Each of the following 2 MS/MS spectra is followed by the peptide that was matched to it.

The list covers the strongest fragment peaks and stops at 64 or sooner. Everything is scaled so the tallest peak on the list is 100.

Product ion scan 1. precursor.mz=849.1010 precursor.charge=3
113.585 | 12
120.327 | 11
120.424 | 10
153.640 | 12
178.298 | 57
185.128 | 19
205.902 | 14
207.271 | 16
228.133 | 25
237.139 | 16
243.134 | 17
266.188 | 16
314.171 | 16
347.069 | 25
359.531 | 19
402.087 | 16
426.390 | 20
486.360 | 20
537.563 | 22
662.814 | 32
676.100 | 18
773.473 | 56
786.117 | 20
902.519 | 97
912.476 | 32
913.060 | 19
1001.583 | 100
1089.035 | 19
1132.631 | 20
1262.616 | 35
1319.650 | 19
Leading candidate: ALEVADKANPDM[Oxidation]AAMVEGIELTLK - 85%; else something unlisted - 15%
Peak identities:
113.585 | 12 <n/a>
120.327 | 11 <n/a>
120.424 | 10 <n/a>
153.640 | 12 <n/a>
178.298 | 57 <n/a>
185.128 | 19 <b2>
205.902 | 14 <n/a>
207.271 | 16 <n/a>
228.133 | 25 <n/a>
237.139 | 16 <n/a>
243.134 | 17 <int(LE)>
266.188 | 16 <n/a>
314.171 | 16 <b3>
347.069 | 25 <n/a>
359.531 | 19 <n/a>
402.087 | 16 <n/a>
426.390 | 20 <n/a>
486.360 | 20 <n/a>
537.563 | 22 <n/a>
662.814 | 32 <b13-H2O 2+>
676.100 | 18 <n/a>
773.473 | 56 <y7>
786.117 | 20 <n/a>
902.519 | 97 <y8>
912.476 | 32 <b9>
913.060 | 19 <n/a>
1001.583 | 100 <y9>
1089.035 | 19 <n/a>
1132.631 | 20 <y10>
1262.616 | 35 <n/a>
1319.650 | 19 <n/a>

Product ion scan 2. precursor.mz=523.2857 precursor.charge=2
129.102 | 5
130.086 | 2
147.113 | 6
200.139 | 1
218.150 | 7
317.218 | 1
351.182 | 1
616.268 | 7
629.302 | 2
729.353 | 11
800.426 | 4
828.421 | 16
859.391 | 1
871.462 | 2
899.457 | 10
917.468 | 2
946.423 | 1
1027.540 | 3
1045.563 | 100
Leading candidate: TRDNEIVAK - 99%
Peak identities:
129.102 | 5 <y1-H2O>
130.086 | 2 <y1-NH3>
147.113 | 6 <y1>
200.139 | 1 <y2-H2O>
218.150 | 7 <y2>
317.218 | 1 <y3>
351.182 | 1 <n/a>
616.268 | 7 <b5>
629.302 | 2 <n/a>
729.353 | 11 <b6>
800.426 | 4 <a7>
828.421 | 16 <b7>
859.391 | 1 <n/a>
871.462 | 2 <a8>
899.457 | 10 <b8>
917.468 | 2 <n/a>
946.423 | 1 <n/a>
1027.540 | 3 <n/a>
1045.563 | 100 <precursor>

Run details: Enzyme: trypsin. These spectra were measured on Orbitrap Fusion Lumos. Where isotope peaks gave a fragment's charge, it was converted to its singly charged m/z.